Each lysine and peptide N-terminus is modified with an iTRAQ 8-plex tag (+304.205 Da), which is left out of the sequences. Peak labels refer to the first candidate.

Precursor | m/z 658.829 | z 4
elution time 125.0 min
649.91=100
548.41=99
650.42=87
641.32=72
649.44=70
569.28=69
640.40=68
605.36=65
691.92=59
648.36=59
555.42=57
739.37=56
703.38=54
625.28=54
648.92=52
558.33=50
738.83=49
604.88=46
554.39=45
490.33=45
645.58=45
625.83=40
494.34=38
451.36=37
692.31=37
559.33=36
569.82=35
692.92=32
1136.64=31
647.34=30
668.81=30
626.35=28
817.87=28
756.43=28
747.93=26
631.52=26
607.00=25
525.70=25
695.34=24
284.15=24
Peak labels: 451.36: y(1), 548.41: y(2), 605.36: y(9)²⁺, 648.92: y(10)²⁺, 668.81: b(9)²⁺, 692.31: y(11)²⁺, 747.93: b(11)²⁺, 817.87: b(13)-H2O²⁺, 1136.64: b(7)
Candidate sequences:
1) YFDSFGDLSSASAIM[Oxidation]GN[Deamidated]PK	50%
2) YFDSFGDLSSASAIM[Oxidation]GNPK with an M+1 precursor	40%
Observed mass: 2631.287 Da

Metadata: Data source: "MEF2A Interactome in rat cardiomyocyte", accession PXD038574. This one is from Rattus norvegicus. Sample details: strain: Sprague Dawley; material: primary neonatal cardiomyocytes; treatment: anti-Flag immunoprecipitation; medium: DMEM/F12 with 10% fetal bovine serum; mixed conditions: 3 Flag-MEF2A transfected and 3 non-transfected control IPs. Digest: trypsin. Spectra were recorded on Orbitrap Fusion using CID fragmentation. Fragments were measured at unit resolution, so match them within 0.5 m/z.